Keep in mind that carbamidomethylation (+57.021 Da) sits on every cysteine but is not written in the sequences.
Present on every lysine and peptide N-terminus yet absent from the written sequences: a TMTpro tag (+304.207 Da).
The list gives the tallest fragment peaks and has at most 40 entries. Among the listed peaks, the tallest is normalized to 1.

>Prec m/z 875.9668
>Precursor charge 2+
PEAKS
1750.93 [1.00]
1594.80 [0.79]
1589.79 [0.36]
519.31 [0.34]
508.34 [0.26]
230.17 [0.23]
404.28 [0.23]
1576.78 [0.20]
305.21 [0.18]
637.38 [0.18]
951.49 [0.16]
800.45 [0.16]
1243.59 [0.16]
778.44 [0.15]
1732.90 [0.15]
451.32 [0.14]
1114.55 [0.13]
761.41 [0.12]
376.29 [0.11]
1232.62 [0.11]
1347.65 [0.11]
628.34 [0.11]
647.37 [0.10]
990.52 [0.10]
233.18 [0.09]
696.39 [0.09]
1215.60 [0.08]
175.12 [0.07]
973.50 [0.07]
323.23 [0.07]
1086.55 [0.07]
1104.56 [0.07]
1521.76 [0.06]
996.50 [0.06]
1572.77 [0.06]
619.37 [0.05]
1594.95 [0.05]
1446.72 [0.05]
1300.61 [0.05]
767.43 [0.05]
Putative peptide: VDQNW(kyn)YEGK, probability 90%
Theoretical neutral mass: 1749.9183 Da | Precursor mass error: +0.4 ppm | Intensity explained: 60% | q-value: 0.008 | Protein match: Sorbin and SH3 domain-containing protein 2 isoform X1 (SORBS2, A0A9F5MUI1) | Measured neutral mass: 1749.919 Da
Identified fragments:
451.32  y1 +K
508.34  y2 +G
637.38  y3 +E
800.45  y4 +Y
990.52  y5 +W(kyn)
1104.56  y6 +N
1232.62  y7 +Q
1347.65  y8 +D
404.28  b1 +V
519.31  b2 +D
647.37  b3 +Q
761.41  b4 +N
951.49  b5 +W(kyn)
1114.55  b6 +Y
1243.59  b7 +E
1300.61  b8 +G
973.50  y5-NH3
1086.55  y6-H2O
1215.60  y7-NH3
376.29  a1
619.37  a3
1750.93  precursor
305.21  whole tag

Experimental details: Organism: Python bivittatus. Experimental condition: material: heart ventricle tissue; mixed: pooled feeding timepoints (TMT multiplex). The peptides come from proteins digested with trypsin. The mass spectrometer used for acquisition was Q Exactive HF-X. These are deconvoluted peaks, so an ion of higher charge, the precursor included, can appear at its 1+ m/z.